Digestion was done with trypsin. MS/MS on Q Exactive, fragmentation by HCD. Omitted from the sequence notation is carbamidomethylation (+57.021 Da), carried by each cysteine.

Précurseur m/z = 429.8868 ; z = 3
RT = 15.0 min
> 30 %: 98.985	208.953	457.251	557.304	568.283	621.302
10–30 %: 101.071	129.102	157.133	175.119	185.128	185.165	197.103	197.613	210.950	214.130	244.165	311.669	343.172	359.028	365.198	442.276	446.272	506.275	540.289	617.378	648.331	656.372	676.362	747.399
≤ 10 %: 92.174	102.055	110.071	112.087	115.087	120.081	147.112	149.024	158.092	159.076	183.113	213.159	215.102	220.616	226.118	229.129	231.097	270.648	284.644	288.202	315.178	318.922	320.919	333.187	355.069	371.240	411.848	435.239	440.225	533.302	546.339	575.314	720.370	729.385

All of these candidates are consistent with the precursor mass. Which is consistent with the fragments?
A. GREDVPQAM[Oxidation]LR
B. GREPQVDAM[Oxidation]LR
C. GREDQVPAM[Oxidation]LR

Best fit: B

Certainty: confident
Peak labels: 101.071: Imm-Q | 102.055: Imm-E | 112.087: Imm-R-NH3 | 158.092: y1-NH3 | 175.119: y1 | 197.103: b2-NH3 | 214.130: b2 | 220.616: b4^2+ | 284.644: b5^2+ | 288.202: y2 | 315.178: a3 | 343.172: b3 | 371.240: y3-CH4SO | 435.239: y3 | 440.225: b4 | 442.276: y4-CH4SO | 506.275: y4 | 540.289: a5 | 557.304: y5-CH4SO | 568.283: b5 | 621.302: y5 | 656.372: y6-CH4SO | 720.370: y6
Apparently also in the isolation window: IATEIASR (2+, m/z 430.75): 185.128: b2 | 333.187: y3 | 446.272: y4 | 575.314: y5 | 676.362: y6 | 747.399: y7